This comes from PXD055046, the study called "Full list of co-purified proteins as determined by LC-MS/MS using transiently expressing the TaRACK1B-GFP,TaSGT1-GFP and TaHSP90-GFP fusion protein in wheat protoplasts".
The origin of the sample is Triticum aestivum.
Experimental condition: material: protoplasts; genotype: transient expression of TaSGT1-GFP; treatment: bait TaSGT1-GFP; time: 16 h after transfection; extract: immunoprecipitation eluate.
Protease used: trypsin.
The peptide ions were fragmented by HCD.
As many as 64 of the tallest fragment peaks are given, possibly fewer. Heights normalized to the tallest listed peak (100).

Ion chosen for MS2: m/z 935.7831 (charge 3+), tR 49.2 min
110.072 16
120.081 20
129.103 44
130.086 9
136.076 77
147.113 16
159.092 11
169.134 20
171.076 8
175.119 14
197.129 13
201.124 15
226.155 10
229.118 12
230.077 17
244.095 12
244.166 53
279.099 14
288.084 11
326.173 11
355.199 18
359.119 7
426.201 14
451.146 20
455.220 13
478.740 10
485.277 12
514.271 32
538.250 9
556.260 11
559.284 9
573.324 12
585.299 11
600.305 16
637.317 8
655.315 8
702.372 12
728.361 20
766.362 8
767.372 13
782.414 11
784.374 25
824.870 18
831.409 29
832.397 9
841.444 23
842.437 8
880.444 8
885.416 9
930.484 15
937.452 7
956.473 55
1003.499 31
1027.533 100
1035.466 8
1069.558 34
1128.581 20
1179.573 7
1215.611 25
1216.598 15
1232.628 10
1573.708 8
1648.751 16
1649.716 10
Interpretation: AGDKLDQLDIYDGDASTPVEETVEPK
Conf.: 0.99
PTMs: none | Formula: C120H189N29O48 | Intensity explained: 69% | Bond coverage: 17 of 25 | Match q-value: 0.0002 | Neutral mass: 2804.327 Da
Fragment matches:
y(9): 1027.533
immonium Y: 136.076
b(9): 956.473
y(2): 244.166
y(1)-H2O: 129.103
b(10): 1069.558
y(9) 2+: 514.271
y(7): 831.409
y(11): 1215.611
b(8): 841.444
int(PV-CO): 169.134
int(YDGD): 451.146
y(10): 1128.581
b(7): 728.361
y(3)-H2O: 355.199
y(1): 147.113
b(6): 600.305
y(8): 930.484
int(TV): 201.124
int(YD): 279.099
int(PV): 197.129
b(3): 244.095
b(5): 485.277
int(LD): 229.118
y(6): 702.372
y(5): 573.324
int(PVE): 326.173
int(PVEET): 556.260
int(DGD): 288.084
b(11): 1232.628
b(9) 2+: 478.740
y(2)-H2O: 226.155
y(1)-NH3: 130.086
y(15): 1573.708
int(DGDA): 359.119